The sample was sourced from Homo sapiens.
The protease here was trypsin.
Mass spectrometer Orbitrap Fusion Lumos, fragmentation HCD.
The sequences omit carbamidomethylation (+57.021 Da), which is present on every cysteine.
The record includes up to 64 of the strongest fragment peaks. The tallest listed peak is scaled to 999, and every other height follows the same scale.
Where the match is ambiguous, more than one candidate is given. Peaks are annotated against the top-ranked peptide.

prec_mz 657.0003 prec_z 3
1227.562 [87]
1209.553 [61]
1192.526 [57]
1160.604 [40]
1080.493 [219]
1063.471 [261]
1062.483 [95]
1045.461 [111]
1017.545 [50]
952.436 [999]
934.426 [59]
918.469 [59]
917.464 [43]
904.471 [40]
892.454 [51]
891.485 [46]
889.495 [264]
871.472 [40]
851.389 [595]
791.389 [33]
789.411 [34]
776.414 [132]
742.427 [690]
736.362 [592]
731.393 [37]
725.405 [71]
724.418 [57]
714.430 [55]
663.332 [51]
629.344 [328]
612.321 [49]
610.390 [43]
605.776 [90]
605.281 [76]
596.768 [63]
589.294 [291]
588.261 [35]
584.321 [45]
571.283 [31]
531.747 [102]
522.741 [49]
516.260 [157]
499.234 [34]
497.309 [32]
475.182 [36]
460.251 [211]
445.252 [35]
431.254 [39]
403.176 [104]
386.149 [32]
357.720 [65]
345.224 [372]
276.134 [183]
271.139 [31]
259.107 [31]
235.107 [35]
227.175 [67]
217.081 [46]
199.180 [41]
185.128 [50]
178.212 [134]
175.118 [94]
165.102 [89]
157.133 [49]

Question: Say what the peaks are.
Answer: 175.118 is y1 +R, 345.224 is y3 +GI, 460.251 is y4 +D, 589.294 is y5 +E, 736.362 is y6 +F, 851.389 is y7 +D, 952.436 is y8 +T, 1080.493 is y9 +Q, 1227.562 is y10 +F, 403.176 is b2 +CK(gg), 516.260 is b3 +I, 629.344 is b4 +L, 742.427 is b5 +I, 889.495 is b6 +F, 445.252 is b6^2, 1017.545 is b7 +Q, 571.283 is y5-H2O, 934.426 is y8-H2O, 1062.483 is y9-H2O, 1063.471 is y9-NH3, 531.747 is y9-H2O^2, 1209.553 is y10-H2O, 605.281 is y10-H2O^2, 605.776 is y10-NH3^2, 386.149 is b2-NH3, 499.234 is b3-NH3, 612.321 is b4-NH3, 724.418 is b5-H2O, 725.405 is b5-NH3, 714.430 is a5, 199.180 is int(IL-CO), 217.081 is int(TD), 227.175 is int(IL), 276.134 is int(FQ)

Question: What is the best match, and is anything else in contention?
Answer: CK(gg)ILIFQTDFEDGIR
Estimated probability: 99%

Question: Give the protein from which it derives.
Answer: E3 ubiquitin-protein ligase RNF213 (RNF213, Q63HN8), residues 3372 to 3386.

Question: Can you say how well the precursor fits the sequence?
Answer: Taking 656.9998 as the calculated m/z, the error equals +0.8 ppm.

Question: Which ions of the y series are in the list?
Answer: y1, y3, y4, y5, y6, y7, y8, y9 and y10.

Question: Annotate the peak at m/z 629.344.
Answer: Peak m/z 629.344 -> b4: the first 4 residues (CKIL), charge 1+.